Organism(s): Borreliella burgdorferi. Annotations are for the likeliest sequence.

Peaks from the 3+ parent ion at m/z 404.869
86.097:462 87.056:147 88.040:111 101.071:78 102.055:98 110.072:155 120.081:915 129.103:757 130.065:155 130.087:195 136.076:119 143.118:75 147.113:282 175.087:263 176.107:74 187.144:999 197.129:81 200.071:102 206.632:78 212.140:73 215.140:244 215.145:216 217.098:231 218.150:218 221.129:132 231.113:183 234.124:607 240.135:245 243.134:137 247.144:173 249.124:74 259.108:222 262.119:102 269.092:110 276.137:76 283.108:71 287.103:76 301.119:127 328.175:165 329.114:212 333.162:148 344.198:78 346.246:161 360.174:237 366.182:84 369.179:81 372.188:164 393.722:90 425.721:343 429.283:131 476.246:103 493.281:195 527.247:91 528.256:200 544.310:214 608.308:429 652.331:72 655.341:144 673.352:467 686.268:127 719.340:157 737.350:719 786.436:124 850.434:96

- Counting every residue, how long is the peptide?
  10 residues.

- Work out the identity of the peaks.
  187.14: TL-CO internal, 120.08: immonium F, 129.10: y1-H2O+, 737.35: y6+, 234.12: a2+, 673.35: y6-CH4SO+, 86.10: immonium L/I, 608.31: y5+, 425.72: y7++, 147.11: y1+, 215.14: TL internal, 360.17: y6-H2O++, 218.15: y2+, 215.15: y4-CH4SO++, 544.31: y5-CH4SO+, 130.09: y1-NH3+, 493.28: y4+, 231.11: FT-H2O internal, 247.14: y4++, 346.25: y3+, 719.34: y6-H2O+, 87.06: a1+, 243.13: LE internal, 221.13: FT-CO internal, 429.28: y4-CH4SO+, 786.44: y7-CH4SO+, 88.04: immonium D, 262.12: b2+, 102.06: immonium E, 850.43: y7+, 393.72: y7-CH4SO++, 369.18: y6++, 197.13: TL-H2O internal, 276.14: M[+15.9949]K internal, 249.12: FT internal

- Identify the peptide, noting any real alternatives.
  NFTLEDM[+15.9949]KAK
Confidence in the match: firm
Close rivals: -